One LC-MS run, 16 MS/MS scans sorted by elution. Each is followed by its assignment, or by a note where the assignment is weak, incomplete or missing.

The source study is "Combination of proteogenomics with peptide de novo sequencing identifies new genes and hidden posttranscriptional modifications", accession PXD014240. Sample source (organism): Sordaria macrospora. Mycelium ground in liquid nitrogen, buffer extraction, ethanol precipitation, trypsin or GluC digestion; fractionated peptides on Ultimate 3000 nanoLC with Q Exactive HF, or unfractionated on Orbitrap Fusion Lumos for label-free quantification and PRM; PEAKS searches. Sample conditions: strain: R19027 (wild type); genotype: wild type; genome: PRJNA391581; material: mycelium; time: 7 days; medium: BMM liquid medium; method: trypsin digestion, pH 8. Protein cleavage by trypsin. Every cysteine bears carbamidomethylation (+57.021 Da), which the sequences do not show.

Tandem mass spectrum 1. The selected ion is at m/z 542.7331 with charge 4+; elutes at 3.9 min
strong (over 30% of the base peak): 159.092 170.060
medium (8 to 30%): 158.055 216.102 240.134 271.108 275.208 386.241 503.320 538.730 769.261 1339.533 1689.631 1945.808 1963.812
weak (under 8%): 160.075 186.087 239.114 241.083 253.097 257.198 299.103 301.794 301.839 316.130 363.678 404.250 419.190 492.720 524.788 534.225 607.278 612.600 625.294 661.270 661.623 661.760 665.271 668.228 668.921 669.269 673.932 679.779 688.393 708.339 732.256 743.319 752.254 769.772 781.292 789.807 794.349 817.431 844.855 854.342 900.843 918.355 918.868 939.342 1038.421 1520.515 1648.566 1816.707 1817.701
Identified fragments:
- W immonium, 159.092
- int GQ, 186.087
- int TH, 239.114
- y2-H2O, 257.198
- y2, 275.208
- b2, 316.130
- y3-H2O, 386.241
- y3, 404.250
- y8++, 492.720
- y4, 503.320
- y16+++, 661.270
- b5-H2O, 665.271
- y6, 688.393
- b11-NH3++, 732.256
- y12++, 743.319
- b12++, 769.261
- b6-NH3, 794.349
- y7, 817.431
- b8-NH3, 1038.421
- y11-H2O, 1339.533
- b12-NH3, 1520.515
- b13-NH3, 1648.566
- y16-H2O, 1963.812
Best candidate: WEETHKEDEEEGQVEKK plus a calcium ion in place of two protons (+37.947 Da), site not determined - 0.90
From protein: Uncharacterized protein (SMACR_09191, A0A8S8ZWD1)
Species: Sordaria macrospora

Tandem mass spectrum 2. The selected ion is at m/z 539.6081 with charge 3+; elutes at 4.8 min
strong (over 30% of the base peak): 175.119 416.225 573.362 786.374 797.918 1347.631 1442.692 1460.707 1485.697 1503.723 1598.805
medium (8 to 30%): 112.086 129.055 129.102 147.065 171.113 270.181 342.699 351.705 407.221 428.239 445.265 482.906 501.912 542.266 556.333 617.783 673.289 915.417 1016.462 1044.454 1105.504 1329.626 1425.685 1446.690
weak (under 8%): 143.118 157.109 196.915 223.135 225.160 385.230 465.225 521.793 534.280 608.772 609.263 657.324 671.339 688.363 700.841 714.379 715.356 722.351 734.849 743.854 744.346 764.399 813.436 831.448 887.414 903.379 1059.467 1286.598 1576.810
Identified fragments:
- R-NH3 immonium, 112.086
- a2, 143.118
- y1-H2O, 157.109
- b2, 171.113
- y1, 175.119
- y4++, 223.135
- b3, 270.181
- y6-H2O++, 342.699
- y6++, 351.705
- y7-H2O++, 407.221
- y7++, 416.225
- y4-NH3, 428.239
- y4, 445.265
- y8-NH3++, 465.225
- y12+++, 482.906
- y13+++, 501.912
- b5, 534.280
- y9++, 542.266
- y5-NH3, 556.333
- y5, 573.362
- y10-H2O++, 608.772
- y10-NH3++, 609.263
- y10++, 617.783
- b6, 671.339
- y12-NH3++, 715.356
- y13-NH3++, 743.854
- b7, 786.374
- y7-H2O, 813.436
- y7, 831.448
- b8, 915.417
- a9, 1016.462
- b9, 1044.454
- b12, 1286.598
- y11-H2O, 1329.626
- y11, 1347.631
- b13-NH3, 1425.685
- b13, 1442.692
- y12, 1446.690
- y13-H2O, 1485.697
- y13, 1503.723
Best candidate: IGVLEHDEEKGGRR plus a sodium ion in place of a proton (+21.982 Da), site not determined - 0.90
From protein: 40S ribosomal protein S19 (SMACR_02105, A0A8S8ZGC6)
Species: Sordaria macrospora

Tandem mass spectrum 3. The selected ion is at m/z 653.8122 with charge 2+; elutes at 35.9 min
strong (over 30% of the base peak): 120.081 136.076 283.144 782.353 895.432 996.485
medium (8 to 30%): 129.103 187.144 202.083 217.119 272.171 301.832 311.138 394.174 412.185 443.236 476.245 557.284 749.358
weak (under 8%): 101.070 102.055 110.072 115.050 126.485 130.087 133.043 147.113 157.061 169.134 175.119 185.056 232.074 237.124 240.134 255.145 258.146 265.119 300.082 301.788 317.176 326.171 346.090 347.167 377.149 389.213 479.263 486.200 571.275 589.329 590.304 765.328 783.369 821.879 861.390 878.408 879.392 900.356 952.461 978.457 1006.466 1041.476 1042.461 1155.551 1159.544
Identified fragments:
- F immonium, 120.081
- Y immonium, 136.076
- y1, 175.119
- int YT-CO, 237.124
- y2-NH3, 255.145
- int YT, 265.119
- y2, 272.171
- a2, 283.144
- b2, 311.138
- b3-H2O, 394.174
- b3, 412.185
- y4, 443.236
- y5, 557.284
- y11-H2O++, 571.275
- y8-NH3, 765.328
- y8, 782.353
- y9-NH3, 878.408
- y9, 895.432
- y10, 996.485
- y11, 1159.544
Best candidate: FYTIN(-nh3)GANGNPR - 0.65 or FYTINGAN(-nh3)GNPR - 0.10 or anything else - 0.25
Same sequence; the site is what is uncertain.

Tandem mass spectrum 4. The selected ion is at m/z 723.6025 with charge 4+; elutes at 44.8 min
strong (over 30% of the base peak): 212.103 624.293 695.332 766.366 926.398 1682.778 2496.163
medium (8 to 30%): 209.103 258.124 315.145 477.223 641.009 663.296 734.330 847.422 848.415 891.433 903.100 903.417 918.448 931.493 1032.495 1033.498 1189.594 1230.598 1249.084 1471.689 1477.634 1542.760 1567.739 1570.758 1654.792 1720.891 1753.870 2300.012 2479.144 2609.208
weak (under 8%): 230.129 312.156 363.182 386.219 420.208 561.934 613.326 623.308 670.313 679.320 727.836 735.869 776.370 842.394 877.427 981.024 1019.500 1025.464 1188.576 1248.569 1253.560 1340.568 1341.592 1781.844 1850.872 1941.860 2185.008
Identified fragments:
- int PVD, 312.156
- y3, 363.182
- y4, 477.223
- y5, 624.293
- y6, 695.332
- y7, 766.366
- y24+++, 903.100
- y8, 926.398
- y9, 1025.464
- y22++, 1248.569
- y11, 1253.560
- y12, 1340.568
- y13, 1477.634
- y17, 1941.860
- y19, 2185.008
- y20, 2300.012
- y22-NH3, 2479.144
- y22, 2496.163
Best candidate: AIPNPVDKDDHLVHSNNVCAAFNGMR - 0.90
Backbone bonds with an ion: 15 of 25
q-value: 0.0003
From protein: NAD-dependent epimerase/dehydratase domain-containing protein (SMACR_08813, A0A8S8ZDX6)
Species: Sordaria macrospora

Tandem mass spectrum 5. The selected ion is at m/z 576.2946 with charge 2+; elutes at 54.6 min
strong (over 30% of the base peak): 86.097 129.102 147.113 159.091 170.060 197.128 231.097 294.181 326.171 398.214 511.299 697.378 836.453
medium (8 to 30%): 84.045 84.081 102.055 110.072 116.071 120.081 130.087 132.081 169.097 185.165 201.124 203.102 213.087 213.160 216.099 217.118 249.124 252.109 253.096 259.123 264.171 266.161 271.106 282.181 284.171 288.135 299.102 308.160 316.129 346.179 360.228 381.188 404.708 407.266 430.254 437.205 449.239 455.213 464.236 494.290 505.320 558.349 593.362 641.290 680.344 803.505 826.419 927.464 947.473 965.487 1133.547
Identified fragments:
- a1, 84.045
- K-NH3 immonium, 84.081
- L/I immonium, 86.097
- E immonium, 102.055
- H immonium, 110.072
- y1-H2O, 129.102
- y1-NH3, 130.087
- y1, 147.113
- W immonium, 159.091
- a2, 197.128
- int TE-CO, 203.102
- int TE-H2O, 213.087
- int TE, 231.097
- int NH, 252.109
- y2-H2O, 266.161
- y2, 284.171
- int EW-CO, 288.135
- b3-H2O, 308.160
- int EW, 316.129
- b3, 326.171
- y3-NH3, 381.188
- y3, 398.214
- y6-H2O++, 404.708
- b4-H2O, 437.205
- b4, 455.213
- y7++, 464.236
- y4, 511.299
- b5, 641.290
- y5-NH3, 680.344
- y5, 697.378
- y6, 826.419
- y7, 927.464
Best candidate: Q(-nh3)ITEWINHK - 0.75 or anything else - 0.25

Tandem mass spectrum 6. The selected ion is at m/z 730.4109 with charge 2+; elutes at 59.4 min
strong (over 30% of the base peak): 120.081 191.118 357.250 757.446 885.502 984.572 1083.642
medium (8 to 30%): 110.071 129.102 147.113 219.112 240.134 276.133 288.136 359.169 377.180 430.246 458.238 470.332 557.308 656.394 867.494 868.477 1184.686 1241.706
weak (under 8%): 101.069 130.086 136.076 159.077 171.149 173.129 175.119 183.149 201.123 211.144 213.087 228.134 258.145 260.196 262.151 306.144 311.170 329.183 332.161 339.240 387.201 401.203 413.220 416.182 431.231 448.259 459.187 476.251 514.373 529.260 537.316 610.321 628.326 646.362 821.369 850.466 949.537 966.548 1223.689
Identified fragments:
- Q immonium, 101.069
- F immonium, 120.081
- y1-H2O, 129.102
- y1-NH3, 130.086
- y1, 147.113
- int GT, 159.077
- int TV-CO, 173.129
- int LP-CO, 183.149
- a2, 191.118
- int TV, 201.123
- int LP, 211.144
- b2, 219.112
- int VQ, 228.134
- int GTV-H2O, 240.134
- int GTV, 258.145
- y2, 260.196
- b3, 276.133
- int FGT-H2O, 288.136
- int FGT, 306.144
- int VQT-H2O, 311.170
- int VQT, 329.183
- y3-H2O, 339.240
- y3, 357.250
- b4-H2O, 359.169
- b4, 377.180
- int TGEL, 401.203
- b5-H2O, 458.238
- y4, 470.332
- b5, 476.251
- b6-H2O, 557.308
- y6, 656.394
- y7, 757.446
- y8-H2O, 867.494
- y8-NH3, 868.477
- y8, 885.502
- y9, 984.572
- y10, 1083.642
- y11, 1184.686
- y12-H2O, 1223.689
- y12, 1241.706
Best candidate: AFGTVVQTGELPLK - 0.99
Backbone bonds with an ion: 11 of 13
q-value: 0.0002
From protein: Succinyl-CoA:3-ketoacid-coenzyme A transferase (SMACR_05910, A0A8S8ZW97)
Species: Sordaria macrospora

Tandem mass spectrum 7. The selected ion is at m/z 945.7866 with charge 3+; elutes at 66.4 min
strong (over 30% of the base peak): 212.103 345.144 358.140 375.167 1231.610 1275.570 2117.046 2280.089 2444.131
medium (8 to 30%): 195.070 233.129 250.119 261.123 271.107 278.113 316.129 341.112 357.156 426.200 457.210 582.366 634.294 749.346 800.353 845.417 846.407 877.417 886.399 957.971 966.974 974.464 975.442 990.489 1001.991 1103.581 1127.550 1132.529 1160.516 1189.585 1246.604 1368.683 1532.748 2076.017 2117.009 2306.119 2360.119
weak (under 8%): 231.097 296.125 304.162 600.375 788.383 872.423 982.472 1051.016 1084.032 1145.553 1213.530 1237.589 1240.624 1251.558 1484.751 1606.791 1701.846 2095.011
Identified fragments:
- b2, 212.103
- y2, 345.144
- b3-H2O, 357.156
- b3-NH3, 358.140
- b3, 375.167
- int PNVD, 426.200
- int PNVDAH, 634.294
- b7, 800.353
- y17-NH3++, 974.464
- b23-NH3++, 1237.589
- b19, 2076.017
- b21, 2306.119
- b22-NH3, 2360.119
- y22-NH3, 2444.131
Best candidate: NPYPNVDAHSGVLLQHYGLTEANYY - 0.90
Backbone bonds with an ion: 6 of 24
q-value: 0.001
From protein: Citrate synthase (SMACR_02401, A0A8S8ZFM5)
Species: Sordaria macrospora

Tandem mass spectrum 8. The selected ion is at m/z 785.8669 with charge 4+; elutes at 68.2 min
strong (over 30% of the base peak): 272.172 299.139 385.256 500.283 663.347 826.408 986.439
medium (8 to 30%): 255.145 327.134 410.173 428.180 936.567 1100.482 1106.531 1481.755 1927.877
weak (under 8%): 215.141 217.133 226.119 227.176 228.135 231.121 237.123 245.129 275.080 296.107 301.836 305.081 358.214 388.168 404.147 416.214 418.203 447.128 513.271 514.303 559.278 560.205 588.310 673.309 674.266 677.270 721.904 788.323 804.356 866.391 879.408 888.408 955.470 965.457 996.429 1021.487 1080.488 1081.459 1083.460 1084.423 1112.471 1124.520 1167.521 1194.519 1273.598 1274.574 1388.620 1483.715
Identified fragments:
- int TI, 215.141
- int PF-CO, 217.133
- int IN, 228.135
- int PF, 245.129
- y2-NH3, 255.145
- y2, 272.172
- int NC, 275.080
- a2, 299.139
- b2, 327.134
- int PFI, 358.214
- y3, 385.256
- b3-H2O, 410.173
- b3, 428.180
- int CN(deam)GN, 447.128
- y4, 500.283
- y5, 663.347
- y6, 826.408
- y7, 986.439
- y8-NH3, 1083.460
- y8, 1100.482
- b9-H2O, 1106.531
- b12, 1481.755
- b16, 1927.877
Best candidate: YYTINGFKHPFICN(deam)GNLNCYYDIPR - 0.65 or YYTINGFKHPFICNGN(deam)LNCYYDIPR - 0.20 or anything else - 0.15
From protein: Uncharacterized protein (SMACR_06101, A0A8S8ZST8)
Species: Sordaria macrospora

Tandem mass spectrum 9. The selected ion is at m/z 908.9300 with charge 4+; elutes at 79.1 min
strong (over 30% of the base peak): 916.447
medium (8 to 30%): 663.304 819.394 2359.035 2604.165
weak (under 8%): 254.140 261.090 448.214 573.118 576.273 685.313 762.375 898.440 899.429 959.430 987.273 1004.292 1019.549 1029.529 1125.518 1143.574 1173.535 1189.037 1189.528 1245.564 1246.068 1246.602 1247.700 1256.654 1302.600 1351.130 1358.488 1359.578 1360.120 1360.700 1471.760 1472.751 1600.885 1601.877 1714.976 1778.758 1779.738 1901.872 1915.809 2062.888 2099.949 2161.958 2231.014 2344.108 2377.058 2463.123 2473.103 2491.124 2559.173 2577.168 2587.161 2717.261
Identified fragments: no ion series assigned
Best candidate: no confident match

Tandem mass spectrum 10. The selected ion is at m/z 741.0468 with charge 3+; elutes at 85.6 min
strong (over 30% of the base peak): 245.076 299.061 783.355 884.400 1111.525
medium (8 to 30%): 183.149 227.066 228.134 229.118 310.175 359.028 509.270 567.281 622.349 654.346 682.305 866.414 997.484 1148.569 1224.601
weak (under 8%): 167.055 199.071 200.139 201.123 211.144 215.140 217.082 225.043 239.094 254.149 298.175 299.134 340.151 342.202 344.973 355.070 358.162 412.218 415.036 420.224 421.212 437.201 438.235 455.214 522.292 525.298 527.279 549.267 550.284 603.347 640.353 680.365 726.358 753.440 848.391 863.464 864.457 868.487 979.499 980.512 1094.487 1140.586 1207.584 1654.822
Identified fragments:
- int LP-CO, 183.149
- int LN-CO, 200.139
- int IS, 201.123
- int LP, 211.144
- int TI, 215.140
- a2, 217.082
- b2-H2O, 227.066
- int LN, 228.134
- int DL, 229.118
- b2, 245.076
- int PIS, 298.175
- y2, 310.175
- b3-H2O, 340.151
- b3, 358.162
- y3-H2O, 420.224
- y3-NH3, 421.212
- b4-H2O, 437.201
- y3, 438.235
- b4, 455.214
- int PISAGT, 527.279
- y4-H2O, 549.267
- b5-H2O, 550.284
- y4, 567.281
- y5, 682.305
- b7, 726.358
- y6, 783.355
- b9-H2O, 866.414
- y7, 884.400
- b10-H2O, 979.499
- y18-NH3++, 980.512
- y8, 997.484
- y9-NH3, 1094.487
- y9, 1111.525
- y10-NH3, 1207.584
- y10, 1224.601
Best candidate: EDLPISAGTILNITTDEQYK - 0.99
Backbone bonds with an ion: 13 of 19
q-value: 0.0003
From protein: Pyruvate kinase (SMACR_04927, A0A8S8ZME6)
Species: Sordaria macrospora

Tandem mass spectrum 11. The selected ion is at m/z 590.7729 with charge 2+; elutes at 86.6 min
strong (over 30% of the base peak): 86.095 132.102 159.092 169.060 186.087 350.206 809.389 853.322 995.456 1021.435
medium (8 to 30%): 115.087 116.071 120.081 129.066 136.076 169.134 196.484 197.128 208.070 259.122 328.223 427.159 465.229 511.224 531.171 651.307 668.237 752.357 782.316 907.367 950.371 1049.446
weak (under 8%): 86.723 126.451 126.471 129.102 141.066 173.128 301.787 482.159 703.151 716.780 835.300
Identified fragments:
- L/I immonium, 86.095
- y1, 132.102
- W immonium, 159.092
- b2-NH3, 169.060
- int PV-CO, 169.134
- b2, 186.087
- int PV, 197.128
- y3, 328.223
- y4, 465.229
- y5, 651.307
- y6, 752.357
- b7, 853.322
- b8, 950.371
- y8, 995.456
- b9, 1049.446
Best candidate: GQWGTWDPVL plus a sodium ion in place of a proton (+21.982 Da), site not determined - 0.90
From protein: DUF427 domain-containing protein (SMACR_06858, A0A8S8ZPK4)
Species: Sordaria macrospora

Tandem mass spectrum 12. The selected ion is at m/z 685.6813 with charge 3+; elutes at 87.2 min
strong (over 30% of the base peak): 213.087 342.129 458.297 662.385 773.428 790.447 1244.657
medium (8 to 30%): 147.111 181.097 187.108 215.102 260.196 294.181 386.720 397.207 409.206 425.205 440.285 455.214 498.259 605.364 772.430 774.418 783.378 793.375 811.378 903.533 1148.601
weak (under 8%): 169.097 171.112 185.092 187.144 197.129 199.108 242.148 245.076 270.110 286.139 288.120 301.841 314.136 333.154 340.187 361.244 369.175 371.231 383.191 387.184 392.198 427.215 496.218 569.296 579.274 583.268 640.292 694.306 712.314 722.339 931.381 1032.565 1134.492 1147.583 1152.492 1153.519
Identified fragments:
- y1, 147.111
- int PT-CO, 171.112
- int PT-H2O, 181.097
- int PD-CO, 185.092
- a2, 187.108
- int VP, 197.129
- int PT, 199.108
- int PD, 213.087
- b2, 215.102
- int IQ, 242.148
- int DE, 245.076
- y2, 260.196
- int DAT-H2O, 270.110
- b3, 286.139
- int DAT, 288.120
- y5-H2O++, 294.181
- int QGF, 333.154
- int PDE, 342.129
- y3, 361.244
- b4-H2O, 369.175
- int ATLN(-nh3), 383.191
- y7-H2O++, 386.720
- b4, 387.184
- int LN(-nh3)DV, 425.205
- y4-H2O, 440.285
- int PDEI, 455.214
- y4, 458.297
- b6-H2O, 579.274
- int PDEIQ, 583.268
- y5, 605.364
- int PDEIQG, 640.292
- y6, 662.385
- b7-H2O, 694.306
- b7, 712.314
- y7-H2O, 772.430
- y7-NH3, 773.428
- y7, 790.447
- b8-H2O, 793.375
- b8, 811.378
- y8, 903.533
- y9, 1032.565
- b11-H2O, 1134.492
- y10, 1147.583
- b11, 1152.492
- y11, 1244.657
Best candidate: VDATLN(-nh3)DVPDEIQGFPTIK - 0.75 or anything else - 0.25

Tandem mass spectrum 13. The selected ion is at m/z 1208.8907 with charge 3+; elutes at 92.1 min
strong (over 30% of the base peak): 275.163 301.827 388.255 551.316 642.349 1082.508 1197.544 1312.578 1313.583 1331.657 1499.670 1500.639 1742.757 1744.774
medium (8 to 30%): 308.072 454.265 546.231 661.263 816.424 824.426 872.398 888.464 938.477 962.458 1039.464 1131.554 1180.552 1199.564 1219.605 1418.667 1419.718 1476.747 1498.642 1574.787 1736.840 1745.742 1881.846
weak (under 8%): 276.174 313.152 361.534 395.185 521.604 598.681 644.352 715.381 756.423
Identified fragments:
- y4, 388.255
- b4, 454.265
- int PFWD, 546.231
- y5, 551.316
- b7, 715.381
- b8, 816.424
- y7, 824.426
- y8, 938.477
- y10, 1082.508
- b11, 1131.554
- y11-NH3, 1180.552
- y11, 1197.544
- y12, 1312.578
- y12 isotope, 1313.583
- b13, 1331.657
- y13, 1498.642
- b16, 1574.787
- y15, 1742.757
- b18, 1881.846
Best candidate: KDPIGGFTSLDSISGVCM(ox)PFWDDGSNCLYLAGK with an M+1 precursor - 0.90
Backbone bonds with an ion: 15 of 32
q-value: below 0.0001
From protein: Coronin (SMACR_02227, A0A8S8ZN49)
Species: Sordaria macrospora

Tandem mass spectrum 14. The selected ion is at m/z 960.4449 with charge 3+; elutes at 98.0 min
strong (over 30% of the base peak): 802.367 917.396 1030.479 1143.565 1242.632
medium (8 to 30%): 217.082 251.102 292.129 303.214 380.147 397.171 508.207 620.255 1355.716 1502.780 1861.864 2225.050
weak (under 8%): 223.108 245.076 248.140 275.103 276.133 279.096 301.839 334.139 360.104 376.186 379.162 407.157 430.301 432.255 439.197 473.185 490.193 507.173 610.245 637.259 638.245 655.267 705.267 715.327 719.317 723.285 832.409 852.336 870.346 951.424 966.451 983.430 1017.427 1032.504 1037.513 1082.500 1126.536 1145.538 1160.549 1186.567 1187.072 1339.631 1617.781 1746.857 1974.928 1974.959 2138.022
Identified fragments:
- b2, 217.082
- int SY-CO, 223.108
- int DE, 245.076
- int QF-CO, 248.140
- int SY, 251.102
- int QF, 276.133
- int DY, 279.096
- int YQ, 292.129
- y2, 303.214
- int DED, 360.104
- int DFL, 376.186
- b3, 380.147
- int DYQ, 407.157
- y3, 432.255
- int YQF, 439.197
- int IDED, 473.185
- b4-H2O, 490.193
- int DEDF, 507.173
- b4, 508.207
- b5-H2O, 637.259
- b5-NH3, 638.245
- b5, 655.267
- y6, 715.327
- y7, 802.367
- y8, 917.396
- y9, 1030.479
- y10-NH3, 1126.536
- y10, 1143.565
- y20++, 1186.567
- y11, 1242.632
- y12, 1355.716
- y13, 1502.780
- y15, 1746.857
- y16, 1861.864
- y17, 1974.959
- y18, 2138.022
- y19, 2225.050
Best candidate: TDYQFSYIDEDFLVLIDSN(-nh3)GEEKR - 0.70 or anything else - 0.30

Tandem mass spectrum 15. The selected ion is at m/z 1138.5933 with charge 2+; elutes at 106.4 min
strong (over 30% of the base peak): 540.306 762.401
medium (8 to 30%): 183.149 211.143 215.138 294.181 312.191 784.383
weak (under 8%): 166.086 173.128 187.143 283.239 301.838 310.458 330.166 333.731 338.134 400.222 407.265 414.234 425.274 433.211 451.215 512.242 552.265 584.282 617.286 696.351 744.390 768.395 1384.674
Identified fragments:
- y1, 166.086
- a2, 173.128
- int IP-CO, 183.149
- int TI-CO, 187.143
- int IP, 211.143
- int TI, 215.138
- int TIP-H2O, 294.181
- int TIP, 312.191
- int TLD, 330.166
- y3, 338.134
- int TIPI, 425.274
- y4-H2O, 433.211
- y4, 451.215
- b5-H2O, 512.242
- y5, 552.265
- b6, 617.286
- y7-H2O, 744.390
- y7, 762.401
- b8-NH3, 784.383
- b14-NH3, 1384.674
Best candidate: SLNTNSIALNTGNTIPITLDGF - 0.90
Backbone bonds with an ion: 6 of 21
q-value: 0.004
From protein: laccase (SMACR_06098, A0A8S8ZT16)
Species: Sordaria macrospora

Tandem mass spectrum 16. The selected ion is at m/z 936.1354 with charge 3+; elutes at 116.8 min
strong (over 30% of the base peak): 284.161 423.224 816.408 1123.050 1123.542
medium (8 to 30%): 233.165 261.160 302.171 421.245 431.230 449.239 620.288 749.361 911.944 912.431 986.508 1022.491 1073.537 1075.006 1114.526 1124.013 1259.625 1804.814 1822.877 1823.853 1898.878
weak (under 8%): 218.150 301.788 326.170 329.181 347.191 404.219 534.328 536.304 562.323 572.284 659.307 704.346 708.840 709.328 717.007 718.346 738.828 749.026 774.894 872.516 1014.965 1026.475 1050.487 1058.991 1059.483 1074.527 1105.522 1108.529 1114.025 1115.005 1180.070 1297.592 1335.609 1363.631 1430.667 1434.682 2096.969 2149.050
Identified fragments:
- y2, 218.150
- int LF-CO, 233.165
- int LF, 261.160
- b3-H2O, 284.161
- b3, 302.171
- int PID, 326.170
- y3-H2O, 329.181
- y3, 347.191
- a4, 421.245
- int PPID, 423.224
- b4-H2O, 431.230
- b4, 449.239
- a5, 534.328
- b5, 562.323
- y6, 620.288
- y8, 816.408
- y10, 986.508
- y11, 1073.537
- y20++, 1074.527
- y21-H2O++, 1114.025
- y21-NH3++, 1114.526
- y21++, 1123.050
- y12, 1259.625
- b12, 1335.609
- b13, 1434.682
- y17, 1822.877
Best candidate: STLFIPPIDPESVIWSGLPVSADEAK, carrying a calcium ion in place of two protons (+37.947 Da) at an undetermined site - 0.90
From protein: Xaa-Pro aminopeptidase (SMACR_04549, A0A8S8ZHE1)
Species: Sordaria macrospora